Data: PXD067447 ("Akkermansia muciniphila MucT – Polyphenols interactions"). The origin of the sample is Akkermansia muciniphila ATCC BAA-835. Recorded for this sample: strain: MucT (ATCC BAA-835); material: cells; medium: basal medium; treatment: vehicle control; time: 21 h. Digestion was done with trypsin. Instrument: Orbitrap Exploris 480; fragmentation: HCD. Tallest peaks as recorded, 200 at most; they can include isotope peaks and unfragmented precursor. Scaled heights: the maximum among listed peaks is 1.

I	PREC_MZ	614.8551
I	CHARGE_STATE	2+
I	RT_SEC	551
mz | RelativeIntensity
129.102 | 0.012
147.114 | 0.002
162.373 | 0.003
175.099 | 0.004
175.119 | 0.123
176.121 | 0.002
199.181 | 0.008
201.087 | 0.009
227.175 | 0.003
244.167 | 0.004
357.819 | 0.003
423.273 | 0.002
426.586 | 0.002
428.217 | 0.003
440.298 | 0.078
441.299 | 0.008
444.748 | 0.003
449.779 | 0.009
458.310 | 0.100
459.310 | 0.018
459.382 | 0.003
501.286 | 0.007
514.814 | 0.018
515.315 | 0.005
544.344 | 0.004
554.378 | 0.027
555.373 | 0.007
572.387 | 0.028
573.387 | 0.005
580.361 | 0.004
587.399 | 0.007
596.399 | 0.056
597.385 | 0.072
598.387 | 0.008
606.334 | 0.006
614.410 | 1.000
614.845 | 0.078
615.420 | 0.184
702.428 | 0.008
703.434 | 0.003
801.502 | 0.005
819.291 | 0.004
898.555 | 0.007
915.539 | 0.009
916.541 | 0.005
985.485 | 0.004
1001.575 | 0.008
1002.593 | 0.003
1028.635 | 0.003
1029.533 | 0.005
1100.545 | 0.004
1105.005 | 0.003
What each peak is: 175.119 -> y1 | 176.121 -> y1 M+1 | 201.087 -> b2 | 428.217 -> b4 | 514.814 -> y9 2+ | 515.315 -> y9 2+ M+1 | 587.399 -> y5 | 606.334 -> prec-NH3 2+ | 702.428 -> y6 | 703.434 -> y6 M+1 | 801.502 -> y7 | 915.539 -> y8 | 916.541 -> y8 M+1 | 1028.635 -> y9
Shortlist: {"AEINVDKGKVR": "99%"}
Calculated mass: 1227.6935 Da; Matched intensity: 10%; Cleavages seen: 6 of 10; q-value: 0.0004; From protein: Transcription termination/antitermination protein NusA (nusA, B2UQQ4); Position in protein: 50-60; Taxon: Akkermansia muciniphila; Neutral mass: 1227.696 Da; Order not shown by the fragments: A1-E2, K7-V10